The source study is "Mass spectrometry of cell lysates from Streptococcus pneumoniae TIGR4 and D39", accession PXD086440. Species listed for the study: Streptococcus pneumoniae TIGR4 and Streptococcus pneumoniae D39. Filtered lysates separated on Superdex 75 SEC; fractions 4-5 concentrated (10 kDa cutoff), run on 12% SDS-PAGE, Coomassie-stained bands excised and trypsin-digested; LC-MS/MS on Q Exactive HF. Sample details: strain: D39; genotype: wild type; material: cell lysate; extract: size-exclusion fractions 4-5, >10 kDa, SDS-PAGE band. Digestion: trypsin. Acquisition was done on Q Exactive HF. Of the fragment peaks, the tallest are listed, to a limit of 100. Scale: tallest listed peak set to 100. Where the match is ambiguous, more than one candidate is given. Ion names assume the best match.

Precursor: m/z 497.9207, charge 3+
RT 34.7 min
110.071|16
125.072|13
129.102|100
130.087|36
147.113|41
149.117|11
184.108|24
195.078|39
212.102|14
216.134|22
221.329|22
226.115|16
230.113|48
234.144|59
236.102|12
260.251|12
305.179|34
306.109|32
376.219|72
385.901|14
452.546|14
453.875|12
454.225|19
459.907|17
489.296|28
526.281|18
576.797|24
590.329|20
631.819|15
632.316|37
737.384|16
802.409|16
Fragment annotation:
147.113 → y1 +K
234.144 → y2 +S
305.179 → y3 +A
376.219 → y4 +A
489.296 → y5 +I
737.384 → y7 +M[Oxidation]T
526.281 → y10²⁺ +GKE
576.797 → y11²⁺ +T
459.907 → y13³⁺ +PQ
212.102 → b2 +NP
129.102 → y1-H2O
130.087 → y1-NH3
216.134 → y2-H2O
631.819 → y12-H2O²⁺
632.316 → y12-NH3²⁺
195.078 → b2-NH3
184.108 → a2
230.113 → QT internal
Shortlist:
  NPQTGKEM[Oxidation]TIAASK, secure, 99%
Calculated monoisotopic mass: 1490.7399 Da; Matched intensity: 74%; Bonds covered: 10 of 13